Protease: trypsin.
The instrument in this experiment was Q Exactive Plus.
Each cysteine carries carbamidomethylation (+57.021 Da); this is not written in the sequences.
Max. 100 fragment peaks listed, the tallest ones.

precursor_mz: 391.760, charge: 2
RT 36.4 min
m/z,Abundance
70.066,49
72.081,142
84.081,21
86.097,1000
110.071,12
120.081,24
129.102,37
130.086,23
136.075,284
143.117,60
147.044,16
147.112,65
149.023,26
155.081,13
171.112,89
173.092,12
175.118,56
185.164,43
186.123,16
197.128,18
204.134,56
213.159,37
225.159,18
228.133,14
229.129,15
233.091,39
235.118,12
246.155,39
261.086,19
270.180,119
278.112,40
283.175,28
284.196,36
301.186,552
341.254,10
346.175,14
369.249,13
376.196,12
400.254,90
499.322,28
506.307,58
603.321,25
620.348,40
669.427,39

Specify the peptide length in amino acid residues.
A total of 8 residues.

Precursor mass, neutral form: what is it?
Computed: 781.505 Da. Method: (m/z − 1.00728) × 2.

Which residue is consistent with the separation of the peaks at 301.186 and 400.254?
That is a gap of 99.068, so it matches valine (V) (residue mass 99.068).

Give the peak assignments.
70.07 is imm P, 72.08 is imm V, 84.08 is imm K-NH3, 86.10 is imm L/I, 129.10 is y1-H2O, 130.09 is y1-NH3, 143.12 is a2, 147.11 is y1, 155.08 is internal PG, 171.11 is b2, 185.16 is internal LV-CO, 186.12 is y2-H2O, 197.13 is internal VP, 204.13 is y2, 213.16 is internal LV, 270.18 is internal GLV, 283.18 is y3-H2O, 284.20 is b3, 301.19 is y3, 369.25 is internal GLVV, 400.25 is y4, 499.32 is y5, 669.43 is y7

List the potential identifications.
{"LGLVVPGK": "99%"}

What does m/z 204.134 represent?
The signal at m/z 204.134 corresponds to y2, namely the last 2 residues (GK), charge 1+.

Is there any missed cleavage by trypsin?
None present.

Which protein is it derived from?
Uncharacterized protein (PTTT1_LOCUS42675, A0A8J9X6Z0), residues 131 to 138.